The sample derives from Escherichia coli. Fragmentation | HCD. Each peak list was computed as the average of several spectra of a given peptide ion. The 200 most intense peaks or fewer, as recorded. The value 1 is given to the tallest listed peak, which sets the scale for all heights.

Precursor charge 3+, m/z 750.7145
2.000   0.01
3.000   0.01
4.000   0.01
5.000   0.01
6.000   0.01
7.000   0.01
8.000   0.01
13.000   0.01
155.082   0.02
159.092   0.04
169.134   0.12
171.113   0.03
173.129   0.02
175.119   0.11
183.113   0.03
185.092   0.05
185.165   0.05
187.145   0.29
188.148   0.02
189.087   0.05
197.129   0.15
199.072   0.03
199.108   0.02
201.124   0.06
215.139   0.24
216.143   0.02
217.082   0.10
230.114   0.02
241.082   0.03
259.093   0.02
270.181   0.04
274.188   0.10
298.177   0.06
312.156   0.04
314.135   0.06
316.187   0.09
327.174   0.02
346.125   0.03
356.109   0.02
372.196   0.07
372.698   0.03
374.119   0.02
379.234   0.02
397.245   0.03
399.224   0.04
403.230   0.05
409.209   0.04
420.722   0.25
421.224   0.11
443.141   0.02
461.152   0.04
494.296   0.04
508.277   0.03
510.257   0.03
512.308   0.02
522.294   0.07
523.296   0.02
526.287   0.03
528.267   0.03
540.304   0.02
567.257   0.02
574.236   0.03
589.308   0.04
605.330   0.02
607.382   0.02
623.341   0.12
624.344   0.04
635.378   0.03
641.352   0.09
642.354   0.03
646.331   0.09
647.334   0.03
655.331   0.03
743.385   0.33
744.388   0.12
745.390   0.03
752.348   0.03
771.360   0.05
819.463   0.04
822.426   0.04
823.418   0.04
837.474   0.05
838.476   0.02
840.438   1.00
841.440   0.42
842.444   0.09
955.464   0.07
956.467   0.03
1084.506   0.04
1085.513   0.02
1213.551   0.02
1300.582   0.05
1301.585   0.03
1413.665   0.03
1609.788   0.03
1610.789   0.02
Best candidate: TLTPDIPVLSEEDPPGWEVR (very strong)
Monoisotopic mass: 2249.1216 Da | Order not fixed by the main ion series: T1-L2, P4-D5, P7-V8
Assignments:
155.082,PG internal
159.092,immonium W
171.113,TP-28 internal
173.129,LS-28 internal
175.119,y1
183.113,LS-18 internal
187.145,a2
188.148,a2 13C
189.087,SE-28 internal
197.129,b2-18
199.072,SE-18 internal
199.108,TP internal
201.124,LS internal
215.139,b2
216.143,b2 13C
217.082,SE internal
241.082,EE-18 internal
259.093,EE internal
274.188,y2
298.177,b3-18
314.135,TPD internal
316.187,b3
346.125,SEE internal
356.109,EED-18 internal
372.196,y6^2
372.698,y6^2 13C
374.119,EED internal
397.245,PVLS internal
403.230,y3
420.722,y7^2
421.224,y7^2 13C
461.152,SEED internal
510.257,b5-18
522.294,PDIPV internal
523.296,PDIPV internal 13C
526.287,PVLSE internal
528.267,b5
567.257,PPGWE internal
589.308,y4
623.341,b6-18
624.344,b6-18 13C
635.378,PDIPVL internal
641.352,b6
642.354,b6 13C
646.331,y5
647.334,y5 13C
655.331,PVLSEE internal
743.385,y6
744.388,y6 13C
745.390,y6 13C2
819.463,b8-18
822.426,y7-18
823.418,y7-17
837.474,b8
838.476,b8 13C
840.438,y7
841.440,y7 13C
842.444,y7 13C2
955.464,y8
956.467,y8 13C
1084.506,y9
1085.513,y9 13C
1213.551,y10
1300.582,y11
1301.585,y11 13C
1413.665,y12
1609.788,y14
1610.789,y14 13C